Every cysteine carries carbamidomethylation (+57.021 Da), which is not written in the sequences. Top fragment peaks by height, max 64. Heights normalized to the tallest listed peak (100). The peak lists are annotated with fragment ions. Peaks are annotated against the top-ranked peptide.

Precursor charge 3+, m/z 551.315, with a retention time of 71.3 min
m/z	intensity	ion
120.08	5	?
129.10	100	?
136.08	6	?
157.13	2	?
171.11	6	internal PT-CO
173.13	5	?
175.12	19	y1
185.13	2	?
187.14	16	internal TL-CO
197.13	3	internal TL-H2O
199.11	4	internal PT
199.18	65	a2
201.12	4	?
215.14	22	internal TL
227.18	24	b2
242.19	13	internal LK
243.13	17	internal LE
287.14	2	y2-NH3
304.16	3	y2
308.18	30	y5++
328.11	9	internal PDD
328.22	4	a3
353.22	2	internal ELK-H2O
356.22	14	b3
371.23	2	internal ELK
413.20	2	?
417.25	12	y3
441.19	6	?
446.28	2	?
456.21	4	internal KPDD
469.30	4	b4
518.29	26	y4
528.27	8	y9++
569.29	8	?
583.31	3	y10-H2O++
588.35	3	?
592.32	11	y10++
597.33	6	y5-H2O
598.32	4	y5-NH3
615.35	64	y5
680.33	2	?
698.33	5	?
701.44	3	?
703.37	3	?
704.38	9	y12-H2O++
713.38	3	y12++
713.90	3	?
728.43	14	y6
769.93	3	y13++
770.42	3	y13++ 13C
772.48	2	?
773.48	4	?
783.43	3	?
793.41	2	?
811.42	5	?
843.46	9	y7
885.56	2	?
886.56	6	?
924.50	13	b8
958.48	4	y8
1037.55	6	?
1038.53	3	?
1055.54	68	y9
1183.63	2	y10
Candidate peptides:
  LLELKPDDLPTLER (prob. 99%)
Elemental formula: C74H126N18O24
Theoretical neutral mass: 1650.9192 Da
Matched intensity: 73%
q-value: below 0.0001
Protein: Adventurous gliding motility protein AgmK (agmK, Q1D2V1)
Position in protein: 1888-1901
Organism: Myxococcus xanthus
Measured neutral mass: 1650.923 Da
Order not shown by the fragments: none

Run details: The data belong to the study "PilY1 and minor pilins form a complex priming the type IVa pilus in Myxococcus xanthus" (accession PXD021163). Sample from Myxococcus xanthus DK 1622. Experimental condition: strain: DK1622 derivative. Enzyme used for proteolysis: trypsin. Recorded on Q Exactive.